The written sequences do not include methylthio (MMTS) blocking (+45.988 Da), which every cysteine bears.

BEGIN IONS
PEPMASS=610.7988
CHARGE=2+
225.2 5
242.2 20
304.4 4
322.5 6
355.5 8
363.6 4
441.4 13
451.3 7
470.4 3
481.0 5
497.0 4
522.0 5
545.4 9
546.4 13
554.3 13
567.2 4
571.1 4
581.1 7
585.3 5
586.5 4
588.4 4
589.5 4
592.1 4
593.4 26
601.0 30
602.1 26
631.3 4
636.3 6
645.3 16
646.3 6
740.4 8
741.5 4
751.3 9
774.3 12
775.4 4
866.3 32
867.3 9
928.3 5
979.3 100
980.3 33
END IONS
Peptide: IQLDDNAEFR (0.99)
Calculated mass: 1219.5833 Da
Mass error: -0.2 ppm
Bond coverage: 6 of 9
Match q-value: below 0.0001
Organism: Bemisia tabaci
Order taken from the database: N6-A7, E8-R10
Explained peaks: [(979.3, "y(8)+"), (980.3, "y(8)+ 13C"), (866.3, "y(7)+"), (242.2, "b(2)+"), (554.3, "y(9)++"), (545.4, "y(9)-H2O++"), (867.3, "y(7)+ 13C"), (751.3, "y(6)+"), (355.5, "b(3)+"), (451.3, "y(3)+"), (636.3, "y(5)+"), (225.2, "b(2)-NH3+"), (585.3, "b(5)+"), (567.2, "b(5)-H2O+"), (470.4, "b(4)+")]

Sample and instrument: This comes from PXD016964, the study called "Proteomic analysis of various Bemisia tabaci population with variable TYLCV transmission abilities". Sampled organism(s): Bemisia tabaci. Sample conditions: material: whole adult insects; medium: cotton seedlings. Enzyme used for proteolysis: trypsin. Acquisition instrument: LTQ Orbitrap Velos. Fragment masses are of low resolution, good to about 0.5 m/z.